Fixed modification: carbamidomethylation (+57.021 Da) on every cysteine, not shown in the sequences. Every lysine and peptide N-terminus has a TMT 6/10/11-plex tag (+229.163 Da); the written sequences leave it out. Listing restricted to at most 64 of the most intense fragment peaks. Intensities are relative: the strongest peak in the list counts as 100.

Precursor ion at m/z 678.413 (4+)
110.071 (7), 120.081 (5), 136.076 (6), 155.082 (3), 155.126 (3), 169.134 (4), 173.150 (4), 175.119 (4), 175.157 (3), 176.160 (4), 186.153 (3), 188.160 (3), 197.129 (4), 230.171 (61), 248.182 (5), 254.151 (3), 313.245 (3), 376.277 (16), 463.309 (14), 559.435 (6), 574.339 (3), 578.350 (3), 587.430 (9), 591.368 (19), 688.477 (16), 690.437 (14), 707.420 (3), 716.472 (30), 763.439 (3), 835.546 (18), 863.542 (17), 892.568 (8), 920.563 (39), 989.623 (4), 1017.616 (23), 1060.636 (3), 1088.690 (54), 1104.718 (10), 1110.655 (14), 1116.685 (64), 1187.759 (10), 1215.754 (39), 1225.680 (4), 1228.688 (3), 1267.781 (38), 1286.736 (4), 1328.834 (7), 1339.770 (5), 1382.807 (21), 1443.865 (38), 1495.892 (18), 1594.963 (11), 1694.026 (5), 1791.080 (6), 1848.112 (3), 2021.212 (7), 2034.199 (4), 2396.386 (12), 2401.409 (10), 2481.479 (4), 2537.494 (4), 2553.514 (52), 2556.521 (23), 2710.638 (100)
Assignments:
376.277 → y1
463.309 → y2
591.368 → y3
690.437 → y4
1104.718 → y6
1267.781 → y7
1382.807 → y8
1495.892 → y9
1594.963 → y10
1694.026 → y11
1791.080 → y12
1848.112 → y13
587.430 → b1
716.472 → b2
863.542 → b3
920.563 → b4
1017.616 → b5
1116.685 → b6
1215.754 → b7
1328.834 → b8
1443.865 → b9
2021.212 → b12
1060.636 → b13^2
574.339 → y3-17
559.435 → a1
688.477 → a2
835.546 → a3
892.568 → a4
989.623 → a5
1088.690 → a6
1187.759 → a7
2710.638 → p
155.082 → int(GP)
169.134 → int(PV-28)
197.129 → int(PV)
254.151 → int(GPV)
578.350 → int(YGK)
120.081 → Imm-F
136.076 → Imm-Y
230.171 → whole tag
Likeliest peptide: KEFGPVVIDYGKVQSK
Estimated confidence: 99%
Modifications: only the fixed ones; Formula: C115[13C]16H212N24[15N]4O32; Backbone bonds with an ion: 14 of 15; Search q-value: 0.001; Measured neutral mass: 2709.623 Da

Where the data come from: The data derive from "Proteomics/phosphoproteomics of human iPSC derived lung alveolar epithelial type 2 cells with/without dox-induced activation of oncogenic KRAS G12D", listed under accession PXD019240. Taxon: Homo sapiens. Experimental condition: strain: iPSC line with NKX2-1 GFP and SFTPC tdTomato reporters; material: iPSC-derived alveolar epithelial type 2 cells; genotype: doxycycline-inducible KRAS G12D in AAVS1; extract: whole proteome; tmt mix: doxycycline vs vehicle. The digesting enzyme was trypsin. Instrument of acquisition: Q Exactive HF-X. The peak lists were processed by MaxQuant, which moves fragments of known charge to their 1+ m/z.